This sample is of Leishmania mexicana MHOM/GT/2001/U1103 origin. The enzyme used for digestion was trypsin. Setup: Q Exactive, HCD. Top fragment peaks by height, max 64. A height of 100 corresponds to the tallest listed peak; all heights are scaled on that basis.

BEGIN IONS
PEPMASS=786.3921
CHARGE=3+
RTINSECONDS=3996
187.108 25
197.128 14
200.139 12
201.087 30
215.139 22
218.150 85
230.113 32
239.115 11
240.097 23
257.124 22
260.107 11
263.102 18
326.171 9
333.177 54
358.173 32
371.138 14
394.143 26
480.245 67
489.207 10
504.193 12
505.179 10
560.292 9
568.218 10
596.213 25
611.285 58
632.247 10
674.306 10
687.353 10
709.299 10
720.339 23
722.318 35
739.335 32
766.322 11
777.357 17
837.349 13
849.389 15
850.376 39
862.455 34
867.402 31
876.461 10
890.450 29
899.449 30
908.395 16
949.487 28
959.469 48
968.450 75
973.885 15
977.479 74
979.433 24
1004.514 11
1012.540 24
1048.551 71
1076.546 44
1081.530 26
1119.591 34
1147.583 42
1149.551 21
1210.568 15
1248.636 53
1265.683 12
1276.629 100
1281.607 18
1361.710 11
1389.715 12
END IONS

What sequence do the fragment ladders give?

The uncharged mass of the precursor at m/z 786.3921 (3+) is 2356.154 Da.

y series, read from the C-terminus, beginning at water plus a proton (19.018):
y2 218.150: +199.132 = maybe A + K; order not shown
y3 333.177: +115.027 = D
y4 480.245: +147.068 = F
y5 611.285: +131.040 = M
y6 739.335: +128.050 = Q
y7 867.402: +128.067 = Q
y8 968.450: +101.048 = T
y9 1081.530: +113.080 = L/I
y10 1210.568: +129.038 = E
y11 1281.607: +71.039 = A
Gap from the last y ion to MH+: 1075.55 = an unassigned stretch

b ladder from the N-terminus, baseline proton = 1.007:
b ion 720.339: +719.332 = an unassigned stretch
b ion 777.357: +57.018 = G
b ion 890.450: +113.093 = L/I
b ion 977.479: +87.029 = S
b ion 1076.546: +99.067 = V
b ion 1147.583: +71.037 = A
b ion 1276.629: +129.046 = E
b ion 1389.715: +113.086 = L/I

Partial sequence: (719.332 Da)GLSVAELTQQMFD(199.132 Da). Any L could be I.

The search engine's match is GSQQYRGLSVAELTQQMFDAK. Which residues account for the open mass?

GSQQYR weighs 719.335, for the gap of 719.332.
AK weighs 199.132, for the gap of 199.132.
Whole peptide: calculated 2356.148 Da, measured 2356.154.

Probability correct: 0.99
Peak assignments:
- 187.108: internal SV
- 197.128: internal LT-H2O
- 200.139: y2-H2O
- 201.087: internal AE
- 215.139: internal LT
- 218.150: y2
- 230.113: internal TQ
- 257.124: internal QQ
- 260.107: internal QM
- 263.102: internal FD
- 333.177: y3
- 358.173: internal TQQ
- 394.143: internal MFD
- 480.245: y4
- 611.285: y5
- 720.339: b6
- 722.318: y6-NH3
- 739.335: y6
- 777.357: b7
- 849.389: y7-H2O
- 850.376: y7-NH3
- 862.455: a8
- 867.402: y7
- 890.450: b8
- 949.487: a9
- 959.469: b9-H2O
- 968.450: y8
- 977.479: b9
- 1048.551: a10
- 1076.546: b10
- 1081.530: y9
- 1119.591: a11
- 1147.583: b11
- 1210.568: y10
- 1248.636: a12
- 1276.629: b12
- 1281.607: y11
- 1361.710: a13
- 1389.715: b13